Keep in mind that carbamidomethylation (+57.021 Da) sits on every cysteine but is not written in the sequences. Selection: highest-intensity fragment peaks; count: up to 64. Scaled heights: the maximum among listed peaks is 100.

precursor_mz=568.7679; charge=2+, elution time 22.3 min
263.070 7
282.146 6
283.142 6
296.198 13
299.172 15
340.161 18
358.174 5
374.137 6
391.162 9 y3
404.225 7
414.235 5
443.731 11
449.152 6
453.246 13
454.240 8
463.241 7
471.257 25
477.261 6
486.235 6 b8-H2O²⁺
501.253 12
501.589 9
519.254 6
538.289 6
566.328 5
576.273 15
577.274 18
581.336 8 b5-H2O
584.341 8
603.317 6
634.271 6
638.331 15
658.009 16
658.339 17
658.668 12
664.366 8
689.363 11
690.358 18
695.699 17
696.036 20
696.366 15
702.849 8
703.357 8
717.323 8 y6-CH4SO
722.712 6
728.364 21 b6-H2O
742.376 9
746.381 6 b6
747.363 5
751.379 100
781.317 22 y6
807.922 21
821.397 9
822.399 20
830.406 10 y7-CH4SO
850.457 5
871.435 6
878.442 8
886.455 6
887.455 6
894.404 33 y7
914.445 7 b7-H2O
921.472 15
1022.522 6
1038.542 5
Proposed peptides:
- ELLKDM[Oxidation]WGE (confidence 0.90)
Formula: C50H77N11O17S | Mass error: -0.6 ppm | Explained intensity: 17% | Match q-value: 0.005 | Protein: Uncharacterized protein (MXAN_2455, Q1D9J7) | Protein positions: 117-125 | Protein's organism: Myxococcus xanthus | Precursor neutral mass: 1135.521 Da

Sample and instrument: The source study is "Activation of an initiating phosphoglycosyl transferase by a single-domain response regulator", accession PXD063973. Biological source: Myxococcus xanthus DK 1622. The protease used was trypsin. The mass spectrometer used was Orbitrap Exploris 480, with HCD as the fragmentation method.